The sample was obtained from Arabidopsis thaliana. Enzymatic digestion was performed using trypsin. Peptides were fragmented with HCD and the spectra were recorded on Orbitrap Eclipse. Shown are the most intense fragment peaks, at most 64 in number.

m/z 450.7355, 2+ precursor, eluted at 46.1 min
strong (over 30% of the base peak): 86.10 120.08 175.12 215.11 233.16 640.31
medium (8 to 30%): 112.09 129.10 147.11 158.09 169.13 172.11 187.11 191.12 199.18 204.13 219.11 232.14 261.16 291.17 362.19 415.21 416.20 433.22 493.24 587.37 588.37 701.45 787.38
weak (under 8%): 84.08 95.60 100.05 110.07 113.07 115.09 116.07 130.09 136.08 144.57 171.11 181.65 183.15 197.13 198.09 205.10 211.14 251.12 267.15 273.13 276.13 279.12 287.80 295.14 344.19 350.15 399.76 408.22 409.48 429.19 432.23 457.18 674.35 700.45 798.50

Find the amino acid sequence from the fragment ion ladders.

From precursor m/z 450.7355 and charge 2+, the neutral mass comes to 899.456 Da.

y-ion ladder, read starting at the C-terminus, from H2O plus a proton (19.018):
y1 147.11: +128.09 = K
y2 204.13: +57.02 = G
y3 291.17: +87.04 = S
y5 493.24: +202.07 = a gap consistent with A + M, or C + V, or D + S
y6 640.31: +147.07 = F
y7 787.38: +147.07 = F
The gap from the last y ion to the whole peptide (MH+) is 113.08, which corresponds to L/I

We read the b series from the N-terminus, starting from a proton (1.007):
b2 261.16: +260.15 = a gap consistent with F + L/I
b3 408.22: +147.06 = F

Reading, N- to C-terminus: LFF<202.07>SGK (unresolved stretches are given as masses). L stands for leucine or isoleucine, which have the same mass.

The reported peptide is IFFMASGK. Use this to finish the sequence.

MA accounts for the 202.07 gap (calc. 202.078).
The peptide's calculated mass is 899.458 Da.

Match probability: 99%
Fragment assignments:
y1 147.11
y2 204.13
y3 291.17
y5 493.24
y6 640.31
y7 787.38
b2 261.16
b3 408.22
y1-H2O 129.10
y1-NH3 130.09
y2-NH3 187.11
y4-H2O 344.19
a2 233.16
FM-CO internal 251.12
FF-CO internal 267.15
FM internal 279.12
FF internal 295.14
FMA internal 350.15
imm. K-NH3 84.08
imm. L/I 86.10
imm. F 120.08